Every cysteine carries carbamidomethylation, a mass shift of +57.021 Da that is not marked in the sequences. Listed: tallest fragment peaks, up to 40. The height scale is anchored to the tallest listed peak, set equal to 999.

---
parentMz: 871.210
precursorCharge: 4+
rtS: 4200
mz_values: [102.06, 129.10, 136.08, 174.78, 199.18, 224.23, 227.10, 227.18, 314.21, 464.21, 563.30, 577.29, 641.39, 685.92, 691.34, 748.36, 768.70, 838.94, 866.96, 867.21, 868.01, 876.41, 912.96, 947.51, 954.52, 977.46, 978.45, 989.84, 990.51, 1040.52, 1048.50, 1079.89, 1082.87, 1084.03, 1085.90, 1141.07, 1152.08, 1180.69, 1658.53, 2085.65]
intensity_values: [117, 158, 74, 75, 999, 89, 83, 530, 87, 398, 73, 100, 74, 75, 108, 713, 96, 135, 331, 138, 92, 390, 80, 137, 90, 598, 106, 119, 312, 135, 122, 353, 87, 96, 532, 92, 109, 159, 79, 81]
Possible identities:
1. IISVTPVKNIDPVKNKEIN[+0.9840]SDQATQGNISSDR (prob. 35%)
2. IISVTPVKNIDPVKN[+0.9840]KEINSDQATQGNISSDR (prob. 35%)
3. IISVTPVKNIDPVKNKEINSDQ[+0.9840]ATQGNISSDR (prob. 15%)
4. another sequence or form (prob. 15%)
Species: Homo sapiens
Measured neutral mass: 3480.811 Da
Assigned peaks (top candidate): a2 (199.18), y7 (748.36), y9 (977.46), y30³⁺ (1085.90), b2 (227.18), y4 (464.21), y8 (876.41), parent-NH3⁴⁺ (866.96), b11 (1180.69), parent-NH3⁴⁺+i (867.21), y10 (1048.50), imm. E (102.06), y6 (691.34), y5 (577.29), b3 (314.21)

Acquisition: Sample from Homo sapiens. Recorded for this sample: strain: K562; material: cytoplasmic fraction; extract: total protein; method: nanoLC-MS/MS Q Exactive Plus, data-dependent. Digestion enzyme: trypsin. Frag. method: HCD.